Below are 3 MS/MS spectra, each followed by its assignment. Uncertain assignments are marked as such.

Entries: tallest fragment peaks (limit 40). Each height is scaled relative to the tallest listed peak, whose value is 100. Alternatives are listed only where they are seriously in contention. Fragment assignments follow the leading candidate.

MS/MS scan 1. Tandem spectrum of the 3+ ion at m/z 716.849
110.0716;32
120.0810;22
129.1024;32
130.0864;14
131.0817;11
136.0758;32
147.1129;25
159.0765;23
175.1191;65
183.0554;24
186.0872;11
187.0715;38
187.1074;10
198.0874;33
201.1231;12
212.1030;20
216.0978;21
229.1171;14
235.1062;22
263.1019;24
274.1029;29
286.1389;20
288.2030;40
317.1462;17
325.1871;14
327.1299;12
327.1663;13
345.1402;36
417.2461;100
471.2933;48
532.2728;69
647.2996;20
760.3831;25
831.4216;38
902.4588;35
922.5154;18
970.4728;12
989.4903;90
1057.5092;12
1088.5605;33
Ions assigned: none made
Possible sequences: no confident match

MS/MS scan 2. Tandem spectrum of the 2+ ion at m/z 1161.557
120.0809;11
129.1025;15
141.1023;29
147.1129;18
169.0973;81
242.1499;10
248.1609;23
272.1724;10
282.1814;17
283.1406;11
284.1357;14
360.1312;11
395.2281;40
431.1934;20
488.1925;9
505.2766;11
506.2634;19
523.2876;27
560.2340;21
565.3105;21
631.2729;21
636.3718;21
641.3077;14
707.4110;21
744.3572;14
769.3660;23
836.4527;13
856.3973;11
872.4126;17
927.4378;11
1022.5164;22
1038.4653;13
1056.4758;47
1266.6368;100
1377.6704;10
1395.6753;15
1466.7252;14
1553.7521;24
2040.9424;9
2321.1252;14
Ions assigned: 147.1129 is y1 +K, 248.1609 is y2 +T, 395.2281 is y3 +F, 523.2876 is y4 +Q, 636.3718 is y5 +L, 707.4110 is y6 +A, 836.4527 is y7 +E, 1022.5164 is y9 +GE, 1266.6368 is y11 +PF, 1395.6753 is y12 +E, 1466.7252 is y13 +A, 1553.7521 is y14 +S, 2040.9424 is y20, 169.0973 is b2 +PA, 282.1814 is b3 +I, 641.3077 is b8, 769.3660 is b9 +Q, 856.3973 is b10 +S, 927.4378 is b11 +A, 1056.4758 is b12 +E, 129.1025 is y1-18, 505.2766 is y4-18, 506.2634 is y4-17, 1377.6704 is y12-18, 1038.4653 is b12-18, 141.1023 is a2, 242.1499 is internal-LQ, 431.1934 is internal-EPFG, 560.2340 is internal-PFGEE, 631.2729 is internal-PFGEEA, 120.0809 is imm. F
Possible sequences:
#1 PAIGGGGMQSAEPFGEEALQFTK (90%)
Modified residues: none
Formula: C102H156N26O34S
Calculated mass: 2321.0998 Da
Order taken from the database: P1-A2, G4-M8, P13-F14, G15-E16

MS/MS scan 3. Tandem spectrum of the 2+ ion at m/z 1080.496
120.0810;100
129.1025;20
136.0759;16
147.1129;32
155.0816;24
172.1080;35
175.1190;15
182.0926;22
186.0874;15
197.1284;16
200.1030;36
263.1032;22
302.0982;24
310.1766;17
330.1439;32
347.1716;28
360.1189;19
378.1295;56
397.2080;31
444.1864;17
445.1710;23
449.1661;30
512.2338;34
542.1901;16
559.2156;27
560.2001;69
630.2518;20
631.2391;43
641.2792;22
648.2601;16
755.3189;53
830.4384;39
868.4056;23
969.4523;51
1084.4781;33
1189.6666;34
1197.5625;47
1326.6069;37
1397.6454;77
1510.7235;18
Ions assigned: 147.1129 is y1 +K, 129.1025 is y1-18
Possible sequences:
#1 DEDNDGENTDVLNLIDLQK (55%)
#2 M(+15.99)KLNSGNGGETTWC(+57.02)FSQVK (10%)
More than one sequence is compatible with the scan.

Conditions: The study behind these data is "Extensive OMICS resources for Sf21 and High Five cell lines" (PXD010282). Species listed for the study: Spodoptera frugiperda and Trichoplusia ni. Digestion of the proteins employed trypsin. Multiply charged fragments may be listed at their singly charged m/z, since the data were charge-deconvoluted.